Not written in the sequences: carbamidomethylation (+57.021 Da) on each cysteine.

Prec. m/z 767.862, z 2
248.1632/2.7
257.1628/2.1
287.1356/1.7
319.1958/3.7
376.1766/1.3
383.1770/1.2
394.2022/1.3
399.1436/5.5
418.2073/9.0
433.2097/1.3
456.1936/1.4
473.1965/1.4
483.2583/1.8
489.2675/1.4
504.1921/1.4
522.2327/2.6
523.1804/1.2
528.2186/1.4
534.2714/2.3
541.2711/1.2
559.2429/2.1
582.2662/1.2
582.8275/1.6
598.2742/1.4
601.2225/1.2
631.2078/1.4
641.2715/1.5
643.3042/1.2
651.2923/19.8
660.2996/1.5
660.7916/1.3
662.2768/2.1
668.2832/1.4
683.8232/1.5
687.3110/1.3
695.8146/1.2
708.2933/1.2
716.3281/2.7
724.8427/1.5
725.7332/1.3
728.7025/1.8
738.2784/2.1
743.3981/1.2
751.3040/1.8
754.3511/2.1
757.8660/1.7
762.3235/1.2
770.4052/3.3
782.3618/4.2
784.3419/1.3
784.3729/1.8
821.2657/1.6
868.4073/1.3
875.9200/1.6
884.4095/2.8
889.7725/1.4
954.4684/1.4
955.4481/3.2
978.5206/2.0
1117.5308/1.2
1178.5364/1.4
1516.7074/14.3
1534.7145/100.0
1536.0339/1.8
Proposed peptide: SKW[Oxidation]YATGQDYATK
Assignment confidence: probable, 85%
Next best: other - unlikely, 15%
Calculated mass: 1533.7100 Da
Intensity explained: 58%
Backbone bonds with an ion: 6 of 12
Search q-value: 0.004
Taxon: Akkermansia muciniphila
Observed mass: 1533.709 Da
Residues the ladder does not order: S1-K2, A5-T6, G7-Y10, T12-K13
Fragment annotation: 248.1632 [y2]; 319.1958 [y3]; 782.3618 [y7]; 954.4684 [y9]; 1117.5308 [y10]; 660.2996 [y11^2]; 418.2073 [b3]; 383.1770 [y7-NH3^2]; 433.2097 [y8-H2O^2]; 651.2923 [y11-H2O^2]; 1534.7145 [prec]

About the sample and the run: The sample was obtained from Akkermansia muciniphila ATCC BAA-835. The sample: strain: ATCC BAA-835; treatment: monoculture; medium: BHI base medium; material: cell pellet; time: 24 h. The protease used was trypsin. Instrument = timsTOF Pro.